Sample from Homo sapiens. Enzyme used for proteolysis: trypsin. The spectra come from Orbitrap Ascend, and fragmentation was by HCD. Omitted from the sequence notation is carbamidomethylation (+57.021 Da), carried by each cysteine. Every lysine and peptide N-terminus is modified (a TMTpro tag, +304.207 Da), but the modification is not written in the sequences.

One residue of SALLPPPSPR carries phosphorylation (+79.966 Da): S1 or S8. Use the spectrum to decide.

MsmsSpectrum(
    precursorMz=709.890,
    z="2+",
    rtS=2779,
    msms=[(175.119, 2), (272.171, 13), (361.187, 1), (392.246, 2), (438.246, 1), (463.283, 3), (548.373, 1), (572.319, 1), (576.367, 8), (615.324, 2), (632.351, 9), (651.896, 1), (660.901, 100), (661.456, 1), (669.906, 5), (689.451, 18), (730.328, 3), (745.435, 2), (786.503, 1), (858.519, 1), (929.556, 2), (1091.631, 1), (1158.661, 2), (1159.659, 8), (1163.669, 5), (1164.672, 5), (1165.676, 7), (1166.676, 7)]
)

Placement on S8 fits b(2) at 463.283, b(3) at 576.367 and b(4) at 689.451; placement on S1 does not. The location is S8: SALLPPPS[Phospho]PR.

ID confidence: 99%
Matched peaks:
m/z 175.119: y(1)
m/z 272.171: y(2)
m/z 392.246: b(1)
m/z 438.246: y(4)-H3PO4
m/z 463.283: b(2)
m/z 548.373: a(3)
m/z 576.367: b(3)
m/z 632.351: y(6)-H3PO4
m/z 660.901: parent-H3PO4(2+)
m/z 661.456: a(4)
m/z 689.451: b(4)
m/z 730.328: y(6)
m/z 745.435: y(7)-H3PO4
m/z 786.503: b(5)
m/z 858.519: y(8)-H3PO4
m/z 929.556: y(9)-H3PO4